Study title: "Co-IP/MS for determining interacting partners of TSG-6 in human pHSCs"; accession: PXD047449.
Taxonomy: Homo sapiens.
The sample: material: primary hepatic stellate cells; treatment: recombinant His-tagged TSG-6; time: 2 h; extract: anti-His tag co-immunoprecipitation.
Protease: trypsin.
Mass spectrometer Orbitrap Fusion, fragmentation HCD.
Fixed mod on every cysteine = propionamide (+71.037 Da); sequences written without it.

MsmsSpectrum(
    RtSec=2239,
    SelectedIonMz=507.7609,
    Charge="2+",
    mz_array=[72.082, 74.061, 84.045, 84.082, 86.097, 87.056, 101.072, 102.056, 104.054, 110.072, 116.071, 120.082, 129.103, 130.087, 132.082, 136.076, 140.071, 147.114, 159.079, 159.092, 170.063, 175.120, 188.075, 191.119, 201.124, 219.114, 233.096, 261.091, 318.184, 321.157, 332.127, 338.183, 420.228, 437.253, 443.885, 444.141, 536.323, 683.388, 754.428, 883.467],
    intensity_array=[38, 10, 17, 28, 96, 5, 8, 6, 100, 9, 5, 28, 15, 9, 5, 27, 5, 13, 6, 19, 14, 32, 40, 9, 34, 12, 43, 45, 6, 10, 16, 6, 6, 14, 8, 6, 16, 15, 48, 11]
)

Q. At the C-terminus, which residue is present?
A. R, that is, arginine.

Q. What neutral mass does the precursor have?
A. The m/z less the proton mass (1.00728), all multiplied by 2, is 1013.507 Da.

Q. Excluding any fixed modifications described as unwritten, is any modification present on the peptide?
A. Negative.

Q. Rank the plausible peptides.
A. MEAFVVYR - 99%

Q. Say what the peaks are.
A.
104.05,Imm-M
754.43,y6
261.09,b2
233.10,a2
72.08,Imm-V
175.12,y1
120.08,Imm-F
136.08,Imm-Y
84.05,Imm-E-H2O
332.13,b3
536.32,y4
683.39,y5
437.25,y3
219.11,internal AF
883.47,y7
321.16,y2-NH3
191.12,internal AF-CO
318.18,internal AFV
338.18,y2
420.23,y3-NH3
102.06,Imm-E

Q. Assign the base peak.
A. It is Imm-M at m/z 104.054: the immonium ion of methionine.

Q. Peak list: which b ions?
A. b2 and b3.

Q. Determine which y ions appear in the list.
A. y1, y2, y3, y4, y5, y6 and y7.

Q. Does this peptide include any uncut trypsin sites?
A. Missed sites: 0.